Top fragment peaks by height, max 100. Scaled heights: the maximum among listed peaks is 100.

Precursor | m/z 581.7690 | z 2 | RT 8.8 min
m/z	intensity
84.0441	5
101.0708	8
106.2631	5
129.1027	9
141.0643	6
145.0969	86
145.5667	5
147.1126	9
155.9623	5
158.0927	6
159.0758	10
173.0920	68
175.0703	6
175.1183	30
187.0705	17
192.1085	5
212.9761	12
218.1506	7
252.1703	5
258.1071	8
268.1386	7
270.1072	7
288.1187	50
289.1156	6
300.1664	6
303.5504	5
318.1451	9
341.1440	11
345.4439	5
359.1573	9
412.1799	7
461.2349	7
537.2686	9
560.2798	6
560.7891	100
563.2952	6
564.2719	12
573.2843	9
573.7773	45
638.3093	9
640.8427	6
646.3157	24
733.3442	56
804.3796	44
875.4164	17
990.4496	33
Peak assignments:
145.0969: a2
173.0920: b2
733.3442: y7
288.1187: b3
804.3796: y8
990.4496: y10
646.3157: y6
875.4164: y9
187.0705: internal-AD
341.1440: b4-H2O
159.0758: internal-AS
147.1126: y1
359.1573: b4
129.1027: y1-H2O
101.0708: Q immonium
258.1071: internal-ADA
412.1799: b5-H2O
461.2349: y4
218.1506: y2
270.1072: b3-H2O
141.0643: internal-AS-H2O
84.0441: E-H2O immonium
Proposed sequence: TADAASGQNEAK (99%)
Molecular formula: C45H75N15O21
Precursor error: -2.4 ppm
Matched intensity: 61%
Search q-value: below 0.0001
Species: Bos taurus
Measured neutral mass: 1161.523 Da
Residues the ladder does not order: T1-A2, G7-Q8, N9-E10

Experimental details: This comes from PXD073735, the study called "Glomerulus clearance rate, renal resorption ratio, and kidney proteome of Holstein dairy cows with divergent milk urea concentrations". Taxonomy: Bos taurus. Sample conditions: strain: German Holstein; material: kidney cortex and medulla; medium: total mixed ration, 15% crude protein. The peptides come from proteins digested with trypsin. MS used: Q Exactive HF.